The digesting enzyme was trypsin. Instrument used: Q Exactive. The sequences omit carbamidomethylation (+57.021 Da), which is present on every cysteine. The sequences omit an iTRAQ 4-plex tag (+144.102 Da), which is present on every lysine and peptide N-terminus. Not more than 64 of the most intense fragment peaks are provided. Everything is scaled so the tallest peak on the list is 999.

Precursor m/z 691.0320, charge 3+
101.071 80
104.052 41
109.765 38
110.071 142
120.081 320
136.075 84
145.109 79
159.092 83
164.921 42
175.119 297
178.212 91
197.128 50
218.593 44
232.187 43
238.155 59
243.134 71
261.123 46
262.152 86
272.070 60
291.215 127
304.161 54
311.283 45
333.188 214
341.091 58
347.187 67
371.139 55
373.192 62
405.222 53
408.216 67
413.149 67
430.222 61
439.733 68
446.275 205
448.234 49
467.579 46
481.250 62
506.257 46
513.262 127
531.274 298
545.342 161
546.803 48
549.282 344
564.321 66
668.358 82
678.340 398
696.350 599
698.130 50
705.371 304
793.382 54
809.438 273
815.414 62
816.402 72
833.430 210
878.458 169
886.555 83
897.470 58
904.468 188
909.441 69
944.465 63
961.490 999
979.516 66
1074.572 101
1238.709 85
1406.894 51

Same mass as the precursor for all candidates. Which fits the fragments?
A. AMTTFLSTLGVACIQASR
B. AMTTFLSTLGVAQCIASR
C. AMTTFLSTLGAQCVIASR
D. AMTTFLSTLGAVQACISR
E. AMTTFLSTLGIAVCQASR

C

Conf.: 99%
Annotation:
imm(Q) 101.071
imm(M) 104.052
imm(F) 120.081
cleaved tag 145.109
y1 175.119
y2 262.152
y3 333.188
b2 347.187
internal-CVI 373.192
y7-18^2+ 408.216
b3-18 430.222
y4 446.275
b3 448.234
y9^2+ 481.250
b4-18 531.274
y5 545.342
b4 549.282
a5 668.358
b5-18 678.340
b5 696.350
y6 705.371
b6 809.438
y7-18 815.414
y7-17 816.402
y7 833.430
b7-18 878.458
y8 904.468
y9-17 944.465
y9 961.490
y10 1074.572